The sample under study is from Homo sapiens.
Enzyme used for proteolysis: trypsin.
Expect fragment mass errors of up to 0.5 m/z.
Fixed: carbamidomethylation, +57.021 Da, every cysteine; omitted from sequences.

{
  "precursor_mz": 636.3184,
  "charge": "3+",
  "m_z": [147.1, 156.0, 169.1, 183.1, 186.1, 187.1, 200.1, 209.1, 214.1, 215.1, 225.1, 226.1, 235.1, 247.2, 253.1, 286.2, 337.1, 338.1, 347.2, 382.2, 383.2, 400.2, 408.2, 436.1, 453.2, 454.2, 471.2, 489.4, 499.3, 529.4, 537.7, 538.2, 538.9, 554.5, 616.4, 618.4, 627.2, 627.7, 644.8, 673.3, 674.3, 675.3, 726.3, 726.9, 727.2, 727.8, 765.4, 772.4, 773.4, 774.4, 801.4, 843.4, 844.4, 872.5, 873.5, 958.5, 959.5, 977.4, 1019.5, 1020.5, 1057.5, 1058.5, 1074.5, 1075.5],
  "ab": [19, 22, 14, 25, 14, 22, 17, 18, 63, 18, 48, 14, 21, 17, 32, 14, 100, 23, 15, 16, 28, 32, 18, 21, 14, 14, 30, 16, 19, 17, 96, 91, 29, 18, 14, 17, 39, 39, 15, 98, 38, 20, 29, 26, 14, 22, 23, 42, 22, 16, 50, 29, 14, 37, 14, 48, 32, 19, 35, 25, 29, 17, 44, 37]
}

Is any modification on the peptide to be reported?
No reportable modification.

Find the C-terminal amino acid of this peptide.
Lysine (K)

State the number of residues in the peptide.
It contains 17 residues.

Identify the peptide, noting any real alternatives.
YAAKEGDPDQLSKDELK
Confidence: probable, 95%

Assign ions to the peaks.
y12 2+ at 673.3; y9 2+ or b10 2+ at 538.2; y14 2+ at 801.4; y16 2+ at 872.5; b10-H2O or y9-H2O at 1057.5; b2 at 235.1; y1 at 147.1; y11 2+ at 644.8

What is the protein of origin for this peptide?
Protein S100-G (S100G, P29377), residues 17 to 33.

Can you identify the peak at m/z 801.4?
It is y14 2+ at m/z 801.4: the last 14 residues (KEGDPDQLSKDELK), charge 2+.

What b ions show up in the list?
b2.